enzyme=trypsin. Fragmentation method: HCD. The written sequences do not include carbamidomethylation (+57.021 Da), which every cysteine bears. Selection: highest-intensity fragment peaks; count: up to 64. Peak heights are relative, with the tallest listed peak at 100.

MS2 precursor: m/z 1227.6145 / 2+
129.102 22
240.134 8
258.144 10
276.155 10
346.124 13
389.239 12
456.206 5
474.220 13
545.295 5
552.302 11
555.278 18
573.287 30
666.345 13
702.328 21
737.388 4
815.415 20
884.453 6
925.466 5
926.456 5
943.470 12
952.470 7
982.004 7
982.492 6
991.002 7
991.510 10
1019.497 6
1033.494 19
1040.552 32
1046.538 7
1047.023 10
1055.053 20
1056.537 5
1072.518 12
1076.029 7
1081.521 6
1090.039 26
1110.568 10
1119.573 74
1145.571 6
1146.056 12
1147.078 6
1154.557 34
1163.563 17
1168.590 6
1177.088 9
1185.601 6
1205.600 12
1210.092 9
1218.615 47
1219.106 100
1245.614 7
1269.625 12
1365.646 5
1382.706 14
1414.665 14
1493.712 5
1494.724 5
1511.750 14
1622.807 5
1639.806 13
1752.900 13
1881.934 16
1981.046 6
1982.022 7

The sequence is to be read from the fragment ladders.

Precursor at m/z 1227.6145 and 2+, hence neutral mass 2453.214 Da.

y series from the C-terminal end, starting value H2O + H+ (19.018):
y2 276.155: +257.137 = a mass that would fit E + K, or R + T
y3 389.239: +113.084 = L/I
y4 552.302: +163.063 = Y
y5 666.345: +114.043 = N
y6 737.388: +71.043 = A
y7 884.453: +147.065 = F
y8 1040.552: +156.099 = R
y10 1269.625: +229.073 = a mass that would fit D + N
y11 1382.706: +113.081 = L/I
y12 1511.750: +129.044 = E
y13 1639.806: +128.056 = Q
y14 1752.900: +113.094 = L/I
y15 1881.934: +129.034 = E
The gap from the last y ion to the whole peptide (MH+) is 572.29, which corresponds to a stretch that the mass alone does not identify

b series (read from the N-terminus; start 1.007, a proton):
b(n) 346.124: +345.117 = a stretch that the mass alone does not identify
b(n) 474.220: +128.096 = K
b(n) 573.287: +99.067 = V
b(n) 702.328: +129.041 = E
b(n) 815.415: +113.087 = L/I
b(n) 943.470: +128.055 = Q
b(n) 1072.518: +129.048 = E
b(n) 1185.601: +113.083 = L/I
b(n) 1414.665: +229.064 = a mass that would fit D + N

These singly charged ions give only part of the sequence: [345.117 Da]KVELQEL[229.064 Da]RFANYL[257.137 Da]. Leu and Ile weigh the same, so both are written L.

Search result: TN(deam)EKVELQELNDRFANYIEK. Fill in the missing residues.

345.117: TN(deam)E, 345.117 by calculation
229.064: ND, 229.070 by calculation
257.137: EK, 257.138 by calculation
Peptide mass: 2453.207 Da (calculated).

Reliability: confident
Peak labels:
mz,ion
129.10,y1-H2O
258.14,y2-H2O
276.16,y2
346.12,b3
389.24,y3
456.21,b4-H2O
474.22,b4
545.30,a5
552.30,y4
555.28,b5-H2O
573.29,b5
666.35,y5
702.33,b6
737.39,y6
815.42,b7
884.45,y7
925.47,b8-H2O
943.47,b8
982.00,y16-H2O 2+
982.49,y16-NH3 2+
991.00,y16 2+
991.51,y16 2+ iso1
1033.49,b17 2+
1040.55,y8
1046.54,y17-NH3 2+
1055.05,y17 2+
1072.52,b9
1081.52,b18-NH3 2+
1090.04,b18 2+
1110.57,y18-H2O 2+
1119.57,y18 2+
1154.56,b19 2+
1177.09,y19 2+
1185.60,b10
1218.62,parent-H2O 2+
1219.11,parent-NH3 2+
1269.63,y10
1382.71,y11
1414.67,b12
1494.72,y12-NH3
1511.75,y12
1639.81,y13
1752.90,y14
1881.93,y15